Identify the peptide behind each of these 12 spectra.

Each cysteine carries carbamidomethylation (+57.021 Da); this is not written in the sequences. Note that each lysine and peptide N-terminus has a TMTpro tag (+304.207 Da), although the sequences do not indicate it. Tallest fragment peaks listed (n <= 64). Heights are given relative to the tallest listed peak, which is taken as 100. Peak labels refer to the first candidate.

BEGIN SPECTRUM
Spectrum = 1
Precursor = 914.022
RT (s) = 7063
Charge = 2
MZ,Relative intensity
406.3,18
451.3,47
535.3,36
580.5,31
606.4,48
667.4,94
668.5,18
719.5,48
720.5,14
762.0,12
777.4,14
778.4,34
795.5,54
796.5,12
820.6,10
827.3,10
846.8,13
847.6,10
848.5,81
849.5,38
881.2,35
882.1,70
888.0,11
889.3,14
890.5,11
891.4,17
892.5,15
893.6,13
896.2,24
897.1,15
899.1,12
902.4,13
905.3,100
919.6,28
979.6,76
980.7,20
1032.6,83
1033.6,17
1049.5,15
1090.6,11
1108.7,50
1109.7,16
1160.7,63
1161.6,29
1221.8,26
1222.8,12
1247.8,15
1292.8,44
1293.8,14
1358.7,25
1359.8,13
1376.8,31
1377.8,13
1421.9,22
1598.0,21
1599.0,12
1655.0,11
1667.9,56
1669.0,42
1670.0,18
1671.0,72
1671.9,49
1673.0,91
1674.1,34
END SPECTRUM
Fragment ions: 451.3 y(1); 580.5 y(2); 667.4 y(3); 795.5 y(4); 979.6 y(6); 1108.7 y(7); 1221.8 y(8); 1292.8 y(9); 1421.9 y(10); 406.3 b(1); 535.3 b(2); 606.4 b(3); 719.5 b(4); 848.5 b(5); 919.6 b(6); 1032.6 b(7); 1160.7 b(8); 1247.8 b(9); 1376.8 b(10); 777.4 y(4)-H2O; 1090.6 y(7)-H2O; 1358.7 b(10)-H2O; 905.3 prec-H2O 2+; 668.5 y(3) isotope; 720.5 b(4) isotope; 796.5 y(4) isotope; 849.5 b(5) isotope; 980.7 y(6) isotope; 1033.6 b(7) isotope; 1109.7 y(7) isotope; 1161.6 b(8) isotope; 1222.8 y(8) isotope; 1293.8 y(9) isotope; 1377.8 b(10) isotope
Leading candidate: TEALEALQSEK
Conf.: 99%
Chemical formula: C67[13C]14H137N15[15N]4O27 | Matched intensity: 62% | Observed mass: 1826.029 Da

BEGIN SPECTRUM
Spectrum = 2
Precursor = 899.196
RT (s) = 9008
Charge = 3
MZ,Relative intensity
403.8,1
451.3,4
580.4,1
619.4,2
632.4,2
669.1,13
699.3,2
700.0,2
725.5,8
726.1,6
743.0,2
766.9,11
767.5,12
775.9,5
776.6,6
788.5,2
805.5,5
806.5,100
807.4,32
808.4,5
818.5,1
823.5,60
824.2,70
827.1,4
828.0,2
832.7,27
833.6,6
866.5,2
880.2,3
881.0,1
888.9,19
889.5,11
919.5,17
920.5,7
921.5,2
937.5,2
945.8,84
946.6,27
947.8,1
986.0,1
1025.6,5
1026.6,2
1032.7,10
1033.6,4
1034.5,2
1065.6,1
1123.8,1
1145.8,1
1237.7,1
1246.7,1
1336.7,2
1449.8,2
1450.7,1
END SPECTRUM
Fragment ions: 451.3 y(1); 806.5 y(4); 919.5 y(5); 1032.7 y(6); 937.5 b(6); 1237.7 b(9); 669.1 b(10) 2+; 1449.8 b(11); 725.5 b(11) 2+; 775.9 b(12) 2+; 832.7 b(13) 2+; 888.9 b(14) 2+; 945.8 b(15) 2+; 766.9 b(12)-H2O 2+; 823.5 b(13)-H2O 2+; 807.4 y(4) isotope; 920.5 y(5) isotope; 1033.6 y(6) isotope; 1450.7 b(11) isotope
Leading candidate: TLLSFAQGDVITLLIPEEK
Conf.: 99%
Chemical formula: C112[13C]14H209N23[15N]4O36 | Matched intensity: 68% | Observed mass: 2694.566 Da

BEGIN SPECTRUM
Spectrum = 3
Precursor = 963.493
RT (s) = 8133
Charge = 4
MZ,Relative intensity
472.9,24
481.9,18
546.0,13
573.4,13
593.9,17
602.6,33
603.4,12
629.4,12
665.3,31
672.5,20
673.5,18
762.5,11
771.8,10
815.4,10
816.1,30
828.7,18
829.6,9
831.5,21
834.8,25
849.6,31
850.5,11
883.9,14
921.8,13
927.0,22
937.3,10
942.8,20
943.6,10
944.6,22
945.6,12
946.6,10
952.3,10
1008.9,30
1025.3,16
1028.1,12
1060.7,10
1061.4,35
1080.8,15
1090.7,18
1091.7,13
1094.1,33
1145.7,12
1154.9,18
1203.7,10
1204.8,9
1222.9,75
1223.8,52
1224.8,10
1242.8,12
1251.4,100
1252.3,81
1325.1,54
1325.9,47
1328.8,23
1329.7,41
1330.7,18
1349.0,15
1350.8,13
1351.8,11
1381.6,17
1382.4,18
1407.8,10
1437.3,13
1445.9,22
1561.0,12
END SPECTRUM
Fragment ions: 573.4 y(5); 672.5 y(6); 771.8 y(7); 828.7 y(8); 943.6 y(9); 1025.3 y(18) 2+; 1145.7 y(20) 2+; 1222.9 y(22) 2+; 1251.4 y(23) 2+; 834.8 y(23) 3+; 1325.1 y(24) 2+; 883.9 y(24) 3+; 1381.6 y(25) 2+; 762.5 b(4); 849.6 b(5); 1090.7 b(7); 1203.7 b(8); 602.6 b(8) 2+; 1350.8 b(9); 1407.8 b(10); 1008.9 b(24) 3+; 831.5 b(5)-H2O; 944.6 b(6)-H2O; 829.6 y(8) isotope; 850.5 b(5) isotope; 945.6 b(6)-H2O isotope; 1091.7 b(7) isotope; 1204.8 b(8) isotope; 1351.8 b(9) isotope
Leading candidate: LDDNSIQLFGPGIQPHHCDLTNMDGVVTVTPR
Conf.: 90%
Chemical formula: C160[13C]7H265N45[15N]2O53S2 | Matched intensity: 46% | Observed mass: 3849.943 Da

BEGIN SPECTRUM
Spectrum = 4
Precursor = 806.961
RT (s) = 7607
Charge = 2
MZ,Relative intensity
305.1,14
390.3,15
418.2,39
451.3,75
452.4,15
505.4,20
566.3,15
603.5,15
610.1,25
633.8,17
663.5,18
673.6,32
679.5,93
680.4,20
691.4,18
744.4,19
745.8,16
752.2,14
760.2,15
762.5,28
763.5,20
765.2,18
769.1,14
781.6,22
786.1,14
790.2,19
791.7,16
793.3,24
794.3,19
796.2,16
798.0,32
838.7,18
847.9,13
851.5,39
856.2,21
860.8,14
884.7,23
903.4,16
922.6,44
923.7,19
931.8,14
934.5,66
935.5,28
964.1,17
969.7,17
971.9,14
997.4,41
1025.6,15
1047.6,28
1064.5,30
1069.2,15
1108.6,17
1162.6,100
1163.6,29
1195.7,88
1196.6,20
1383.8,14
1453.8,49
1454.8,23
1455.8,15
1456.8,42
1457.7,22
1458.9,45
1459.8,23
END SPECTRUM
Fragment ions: 451.3 y(1); 566.3 y(2); 679.5 y(3); 851.5 y(5); 922.6 y(6); 1108.6 y(7); 1195.7 y(8); 418.2 b(1); 505.4 b(2); 691.4 b(3); 762.5 b(4); 934.5 b(6); 1047.6 b(7); 1162.6 b(8); 744.4 b(4)-H2O; 390.3 a(1); 663.5 a(3); 798.0 prec-H2O 2+; 452.4 y(1) isotope; 680.4 y(3) isotope; 923.7 y(6) isotope; 935.5 b(6) isotope; 1163.6 b(8) isotope; 1196.6 y(8) isotope
Leading candidate: ISWAGDLDK
Conf.: 99%
Chemical formula: C61[13C]14H119N13[15N]4O21 | Matched intensity: 52% | Observed mass: 1611.907 Da

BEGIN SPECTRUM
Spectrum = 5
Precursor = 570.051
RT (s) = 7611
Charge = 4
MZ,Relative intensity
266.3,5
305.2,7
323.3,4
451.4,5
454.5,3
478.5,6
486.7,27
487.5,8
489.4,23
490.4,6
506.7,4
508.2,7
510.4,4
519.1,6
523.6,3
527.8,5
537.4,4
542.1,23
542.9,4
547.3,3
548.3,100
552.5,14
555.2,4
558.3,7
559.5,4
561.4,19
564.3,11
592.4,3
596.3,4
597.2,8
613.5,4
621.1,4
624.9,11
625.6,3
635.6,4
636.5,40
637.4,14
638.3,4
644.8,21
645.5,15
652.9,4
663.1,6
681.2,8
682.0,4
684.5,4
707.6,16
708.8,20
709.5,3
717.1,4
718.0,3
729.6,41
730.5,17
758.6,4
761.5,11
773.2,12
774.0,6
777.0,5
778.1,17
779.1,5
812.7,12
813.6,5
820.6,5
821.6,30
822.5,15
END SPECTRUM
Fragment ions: 681.2 y(12) 2+; 729.6 y(13) 2+; 486.7 y(13) 3+; 773.2 y(14) 2+; 821.6 y(15) 2+; 548.3 y(15) 3+; 597.2 y(16) 3+; 489.4 b(2); 636.5 b(3); 820.6 b(5); 490.4 b(2) isotope; 637.4 b(3) isotope
Leading candidate: LAFPSPFGHLSEGFSHSR
Conf.: 90%
Chemical formula: C99[13C]7H154N26[15N]2O28 | Matched intensity: 44% | Observed mass: 2276.175 Da

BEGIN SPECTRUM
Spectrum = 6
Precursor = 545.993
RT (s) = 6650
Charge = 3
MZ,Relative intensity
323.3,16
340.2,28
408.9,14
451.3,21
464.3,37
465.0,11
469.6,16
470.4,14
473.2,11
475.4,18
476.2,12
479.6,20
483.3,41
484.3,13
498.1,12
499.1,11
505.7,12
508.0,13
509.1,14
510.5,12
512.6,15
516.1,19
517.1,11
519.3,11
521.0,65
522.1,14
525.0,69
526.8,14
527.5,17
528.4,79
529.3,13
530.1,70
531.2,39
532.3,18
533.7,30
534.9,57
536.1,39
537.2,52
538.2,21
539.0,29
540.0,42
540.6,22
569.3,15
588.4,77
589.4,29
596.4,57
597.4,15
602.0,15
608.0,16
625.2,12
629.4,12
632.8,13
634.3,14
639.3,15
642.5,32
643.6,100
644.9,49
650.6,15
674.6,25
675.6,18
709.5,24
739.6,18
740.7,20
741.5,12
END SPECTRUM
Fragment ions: 483.3 y(4); 596.4 y(5); 709.5 y(6); 525.0 y(9) 2+; 475.4 b(2); 588.4 b(3); 464.3 b(6) 2+; 521.0 b(7) 2+; 540.0 prec-H2O 3+; 484.3 y(4) isotope; 589.4 b(3) isotope; 597.4 y(5) isotope
Leading candidate: LGLPNQLLGNHR
Conf.: 99%
Chemical formula: C66[13C]7H123N21[15N]2O19 | Matched intensity: 29% | Observed mass: 1634.957 Da

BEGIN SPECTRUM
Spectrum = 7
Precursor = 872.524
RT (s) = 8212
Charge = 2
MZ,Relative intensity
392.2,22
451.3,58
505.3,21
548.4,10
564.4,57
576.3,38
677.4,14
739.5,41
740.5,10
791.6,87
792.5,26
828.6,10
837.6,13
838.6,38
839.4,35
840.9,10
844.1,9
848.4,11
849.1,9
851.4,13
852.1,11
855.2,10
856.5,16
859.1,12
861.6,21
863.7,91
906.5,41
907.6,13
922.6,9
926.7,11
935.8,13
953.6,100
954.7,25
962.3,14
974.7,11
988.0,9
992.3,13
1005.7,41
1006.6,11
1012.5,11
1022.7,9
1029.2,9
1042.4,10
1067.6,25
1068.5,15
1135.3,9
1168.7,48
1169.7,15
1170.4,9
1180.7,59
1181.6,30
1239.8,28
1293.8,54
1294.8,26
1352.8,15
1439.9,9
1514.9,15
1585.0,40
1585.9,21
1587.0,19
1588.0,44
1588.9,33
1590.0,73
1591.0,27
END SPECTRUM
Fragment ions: 451.3 y(1); 564.4 y(2); 677.4 y(3); 791.6 y(4); 906.5 y(5); 1005.7 y(6); 1168.7 y(7); 1239.8 y(8); 1352.8 y(9); 392.2 b(1); 505.3 b(2); 576.3 b(3); 739.5 b(4); 838.6 b(5); 953.6 b(6); 1067.6 b(7); 1180.7 b(8); 1293.8 b(9); 548.4 a(3); 863.7 prec-H2O 2+; 740.5 b(4) isotope; 792.5 y(4) isotope; 907.6 y(5) isotope; 954.7 b(6) isotope; 1006.6 y(6) isotope; 1068.5 b(7) isotope; 1169.7 y(7) isotope; 1181.6 b(8) isotope; 1294.8 b(9) isotope
Leading candidate: SLAYVDNILK
Conf.: 99%
Chemical formula: C68[13C]14H136N14[15N]4O22 | Matched intensity: 64% | Observed mass: 1743.033 Da

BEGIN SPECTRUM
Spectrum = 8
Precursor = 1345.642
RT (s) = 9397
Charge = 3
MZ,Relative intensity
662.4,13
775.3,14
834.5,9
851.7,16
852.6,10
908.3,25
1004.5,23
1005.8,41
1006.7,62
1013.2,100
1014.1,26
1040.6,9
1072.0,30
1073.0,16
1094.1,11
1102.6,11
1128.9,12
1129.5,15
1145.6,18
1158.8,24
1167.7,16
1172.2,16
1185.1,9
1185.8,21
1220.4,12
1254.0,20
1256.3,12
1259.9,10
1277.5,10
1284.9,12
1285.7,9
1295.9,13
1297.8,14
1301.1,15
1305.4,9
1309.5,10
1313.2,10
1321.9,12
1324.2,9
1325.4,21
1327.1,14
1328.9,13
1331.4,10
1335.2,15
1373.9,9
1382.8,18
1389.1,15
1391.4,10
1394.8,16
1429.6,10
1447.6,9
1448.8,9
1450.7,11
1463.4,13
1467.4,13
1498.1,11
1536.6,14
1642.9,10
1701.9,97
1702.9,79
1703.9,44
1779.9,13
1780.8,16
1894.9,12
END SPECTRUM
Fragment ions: 662.4 y(5); 775.3 y(6); 1145.6 y(10); 1701.9 y(15); 851.7 y(15) 2+; 1005.8 y(18) 2+; 1072.0 y(19) 2+; 1128.9 y(20) 2+; 1185.1 y(21) 2+; 1779.9 b(15); 1013.2 b(17) 2+; 1167.7 b(20) 2+; 1389.1 b(24) 2+; 1702.9 y(15) isotope; 1780.8 b(15) isotope
Leading candidate: CPDGGDNADSSNTALNMPVIPMNTIAEAVIEMINR
Conf.: 90%
Chemical formula: C161[13C]7H277N45[15N]2O59S4 | Matched intensity: 40% | Observed mass: 4033.904 Da

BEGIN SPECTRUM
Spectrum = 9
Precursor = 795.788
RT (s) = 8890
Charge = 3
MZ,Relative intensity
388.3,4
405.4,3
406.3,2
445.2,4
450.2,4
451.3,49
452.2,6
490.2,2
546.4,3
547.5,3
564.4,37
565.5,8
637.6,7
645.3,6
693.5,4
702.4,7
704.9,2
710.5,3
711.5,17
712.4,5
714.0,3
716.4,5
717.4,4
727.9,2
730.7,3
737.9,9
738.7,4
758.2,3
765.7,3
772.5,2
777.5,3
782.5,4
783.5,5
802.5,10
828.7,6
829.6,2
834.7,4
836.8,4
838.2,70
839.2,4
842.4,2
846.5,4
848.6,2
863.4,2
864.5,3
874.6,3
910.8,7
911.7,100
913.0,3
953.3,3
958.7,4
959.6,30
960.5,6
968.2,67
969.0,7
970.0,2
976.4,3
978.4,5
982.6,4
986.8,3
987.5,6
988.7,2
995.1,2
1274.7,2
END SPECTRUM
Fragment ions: 451.3 y(1); 564.4 y(2); 711.5 y(3); 782.5 y(4); 982.6 y(6); 714.0 y(10) 2+; 846.5 b(5); 959.6 b(6); 1274.7 b(9); 702.4 b(10) 2+; 737.9 b(11) 2+; 802.5 b(12) 2+; 838.2 b(13) 2+; 911.7 b(14) 2+; 968.2 b(15) 2+; 546.4 y(2)-H2O; 452.2 y(1) isotope; 565.5 y(2) isotope; 712.4 y(3) isotope; 960.5 b(6) isotope
Leading candidate: TPETLLPFAEAEAFLK
Conf.: 99%
Chemical formula: C100[13C]14H179N19[15N]4O31 | Matched intensity: 74% | Observed mass: 2384.342 Da

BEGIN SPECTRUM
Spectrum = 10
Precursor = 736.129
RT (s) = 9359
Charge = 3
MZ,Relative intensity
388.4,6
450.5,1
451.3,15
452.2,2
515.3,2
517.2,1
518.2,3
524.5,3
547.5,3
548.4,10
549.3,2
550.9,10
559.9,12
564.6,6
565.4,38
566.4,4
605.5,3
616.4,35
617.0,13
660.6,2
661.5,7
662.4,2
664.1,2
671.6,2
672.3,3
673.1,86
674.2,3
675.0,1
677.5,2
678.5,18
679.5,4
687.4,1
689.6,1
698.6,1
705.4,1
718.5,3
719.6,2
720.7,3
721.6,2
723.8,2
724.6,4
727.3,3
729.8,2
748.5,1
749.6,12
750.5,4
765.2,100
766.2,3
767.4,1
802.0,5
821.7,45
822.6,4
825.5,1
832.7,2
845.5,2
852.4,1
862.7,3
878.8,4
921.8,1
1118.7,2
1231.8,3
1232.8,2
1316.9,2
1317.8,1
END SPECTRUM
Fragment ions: 451.3 y(1); 565.4 y(2); 678.5 y(3); 749.6 y(4); 862.7 y(5); 832.7 b(5); 524.5 b(7) 2+; 1118.7 b(8); 559.9 b(8) 2+; 1231.8 b(9); 616.4 b(9) 2+; 673.1 b(10) 2+; 765.2 b(12) 2+; 821.7 b(13) 2+; 878.8 b(14) 2+; 547.5 y(2)-H2O; 548.4 y(2)-NH3; 660.6 y(3)-H2O; 661.5 y(3)-NH3; 550.9 b(8)-H2O 2+; 720.7 b(11)-H2O 2+; 452.2 y(1) isotope; 549.3 y(2)-NH3 isotope; 566.4 y(2) isotope; 662.4 y(3)-NH3 isotope; 679.5 y(3) isotope; 750.5 y(4) isotope; 1232.8 b(9) isotope
Leading candidate: LSDLVNTAILIALNK
Conf.: 99%
Chemical formula: C88[13C]14H178N20[15N]4O28 | Matched intensity: 82% | Observed mass: 2205.365 Da

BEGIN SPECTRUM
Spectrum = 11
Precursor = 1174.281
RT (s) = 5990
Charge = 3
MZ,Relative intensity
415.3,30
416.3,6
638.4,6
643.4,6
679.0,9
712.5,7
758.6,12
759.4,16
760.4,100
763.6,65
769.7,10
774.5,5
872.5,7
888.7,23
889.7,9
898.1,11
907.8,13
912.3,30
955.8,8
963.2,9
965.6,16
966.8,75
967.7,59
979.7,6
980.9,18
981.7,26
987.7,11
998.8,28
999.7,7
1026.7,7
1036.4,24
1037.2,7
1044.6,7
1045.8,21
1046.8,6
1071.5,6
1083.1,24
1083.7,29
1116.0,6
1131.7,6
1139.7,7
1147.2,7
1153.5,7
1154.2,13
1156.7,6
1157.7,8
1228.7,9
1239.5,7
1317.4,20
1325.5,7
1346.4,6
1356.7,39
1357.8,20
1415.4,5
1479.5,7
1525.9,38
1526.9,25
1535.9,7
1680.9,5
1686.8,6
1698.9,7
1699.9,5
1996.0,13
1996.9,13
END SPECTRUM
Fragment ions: 888.7 y(5); 1131.7 y(7); 1525.9 y(11); 763.6 y(11) 2+; 912.3 y(14) 2+; 955.8 y(15) 2+; 1083.1 y(18) 2+; 1147.2 y(20) 2+; 1239.5 y(22) 2+; 1325.5 y(24) 2+; 872.5 b(5); 1044.6 b(7); 1157.7 b(8); 1228.7 b(9); 643.4 b(10) 2+; 1356.7 b(11); 679.0 b(11) 2+; 1698.9 b(15); 963.2 b(17) 2+; 1996.0 b(18); 998.8 b(18) 2+; 1317.4 b(24) 2+; 1415.4 b(26) 2+; 1479.5 b(27) 2+; 1535.9 b(28) 2+; 774.5 y(4)-NH3; 1139.7 b(8)-H2O; 1680.9 b(15)-H2O; 889.7 y(5) isotope; 1357.8 b(11) isotope; 1526.9 y(11) isotope; 1699.9 b(15) isotope; 1996.9 b(18) isotope
Leading candidate: SHVEDGDIAGAPASSPEAPPAEQDPVQLK
Conf.: 99%
Chemical formula: C140[13C]14H244N36[15N]4O53 | Matched intensity: 46% | Observed mass: 3519.821 Da

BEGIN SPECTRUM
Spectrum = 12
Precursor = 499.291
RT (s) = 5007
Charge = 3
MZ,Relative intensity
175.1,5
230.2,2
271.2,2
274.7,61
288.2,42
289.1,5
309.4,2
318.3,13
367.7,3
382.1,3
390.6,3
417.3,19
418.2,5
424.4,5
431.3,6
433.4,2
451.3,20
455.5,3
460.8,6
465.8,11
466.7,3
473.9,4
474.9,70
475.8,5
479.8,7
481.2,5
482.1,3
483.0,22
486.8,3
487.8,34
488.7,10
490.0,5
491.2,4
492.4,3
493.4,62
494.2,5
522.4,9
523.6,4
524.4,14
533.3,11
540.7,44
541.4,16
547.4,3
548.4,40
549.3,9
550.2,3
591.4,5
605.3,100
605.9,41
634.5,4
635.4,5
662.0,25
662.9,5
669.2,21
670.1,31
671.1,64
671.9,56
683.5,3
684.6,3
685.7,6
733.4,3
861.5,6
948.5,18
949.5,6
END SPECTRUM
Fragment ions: 451.3 y(1); 548.4 y(2); 274.7 y(2) 2+; 635.4 y(3); 318.3 y(3) 2+; 547.4 b(2); 733.4 b(4); 861.5 b(5); 948.5 b(6); 474.9 b(6) 2+; 465.8 b(6)-H2O 2+; 493.4 prec-H2O 3+; 549.3 y(2) isotope
Leading candidate: LEADQSPK
Conf.: 99%
Chemical formula: C53[13C]14H112N12[15N]4O21 | Matched intensity: 31% | Observed mass: 1494.851 Da

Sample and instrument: Sample from Homo sapiens. Conditions of this sample: strain: HEK293A; material: cells; extract: streptavidin pulldown of biotinylated proteins; multiplexed conditions: Galphaq(Q209L)-TurboID, Galphaq(wild type)-TurboID, TurboID-CaaX control. Digest: trypsin. How were the spectra acquired? On Orbitrap Fusion, using CID. Fragments were measured at unit resolution, so match them within 0.5 m/z.